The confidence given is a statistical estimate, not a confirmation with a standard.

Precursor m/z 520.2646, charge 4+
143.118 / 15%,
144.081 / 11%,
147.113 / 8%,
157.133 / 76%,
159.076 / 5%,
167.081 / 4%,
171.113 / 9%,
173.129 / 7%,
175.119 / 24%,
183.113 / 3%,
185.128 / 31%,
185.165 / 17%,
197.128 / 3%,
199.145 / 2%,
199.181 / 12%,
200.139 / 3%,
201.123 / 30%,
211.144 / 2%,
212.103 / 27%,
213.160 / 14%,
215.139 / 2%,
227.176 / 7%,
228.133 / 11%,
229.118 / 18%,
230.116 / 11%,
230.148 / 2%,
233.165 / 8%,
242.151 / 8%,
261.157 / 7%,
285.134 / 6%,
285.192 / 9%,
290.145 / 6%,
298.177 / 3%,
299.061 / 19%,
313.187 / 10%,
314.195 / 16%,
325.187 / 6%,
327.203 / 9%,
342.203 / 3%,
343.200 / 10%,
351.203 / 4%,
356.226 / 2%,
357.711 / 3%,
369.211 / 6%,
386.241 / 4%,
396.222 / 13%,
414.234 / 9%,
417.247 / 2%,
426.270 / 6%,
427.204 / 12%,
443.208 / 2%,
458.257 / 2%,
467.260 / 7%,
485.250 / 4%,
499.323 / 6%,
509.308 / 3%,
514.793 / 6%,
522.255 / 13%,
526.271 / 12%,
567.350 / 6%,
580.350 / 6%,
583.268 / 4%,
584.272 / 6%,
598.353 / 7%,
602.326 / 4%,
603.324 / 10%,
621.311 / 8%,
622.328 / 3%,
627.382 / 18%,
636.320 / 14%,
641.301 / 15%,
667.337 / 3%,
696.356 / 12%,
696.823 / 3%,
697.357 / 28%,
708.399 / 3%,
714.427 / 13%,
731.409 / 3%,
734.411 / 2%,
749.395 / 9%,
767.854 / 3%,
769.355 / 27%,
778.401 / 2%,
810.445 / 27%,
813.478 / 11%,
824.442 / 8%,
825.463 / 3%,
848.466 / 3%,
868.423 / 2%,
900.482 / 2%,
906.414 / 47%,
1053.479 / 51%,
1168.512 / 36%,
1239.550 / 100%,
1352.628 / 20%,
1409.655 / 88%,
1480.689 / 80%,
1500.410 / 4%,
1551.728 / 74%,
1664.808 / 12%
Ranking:
1. ALGTALAAGIADFHQDVHDR [99%]
Modified residues: none | Molecular formula: C90H140N28O29 | Bond coverage: 18 of 19 | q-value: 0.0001 | Neutral mass: 2077.029 Da
Peak assignments: 1239.550 (y10), 1409.655 (y12), 1480.689 (y13), 157.133 (a2), 1551.728 (y14), 1053.479 (y8), 906.414 (y7), 1168.512 (y9), 185.128 (b2), 769.355 (y6), 175.119 (y1), 1352.628 (y11), 641.301 (y5), 143.118 (internal LG-CO), 396.222 (b5-H2O), 1664.808 (y15), 526.271 (y4), 427.204 (y3), 313.187 (internal LAAG), 343.200 (b4), 327.203 (internal ALAA), 171.113 (internal LG), 414.234 (b5), 242.151 (b3), 598.353 (b7), 290.145 (y2), 325.187 (b4-H2O), 580.350 (b7-H2O), 285.134 (internal FH), 159.076 (internal GT), 386.241 (a5), 509.308 (b6-H2O), 696.823 (y12-NH3 2+), 767.854 (y14-NH3 2+), 708.399 (b9-H2O), 868.423 (y16 2+)

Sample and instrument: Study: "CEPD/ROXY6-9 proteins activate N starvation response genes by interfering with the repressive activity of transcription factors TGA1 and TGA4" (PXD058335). The sample comes from Arabidopsis thaliana. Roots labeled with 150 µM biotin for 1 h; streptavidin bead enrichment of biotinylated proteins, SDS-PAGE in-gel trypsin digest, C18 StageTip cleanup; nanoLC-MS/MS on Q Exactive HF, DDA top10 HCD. Conditions of this sample: strain: Col-0; material: root; treatment: biotin 150 µM, 1 h; extract: streptavidin pull-down of biotinylated proteins. Cleavage enzyme: trypsin. Run on Q Exactive HF. The peak lists were processed by MaxQuant, which moves fragments of known charge to their 1+ m/z.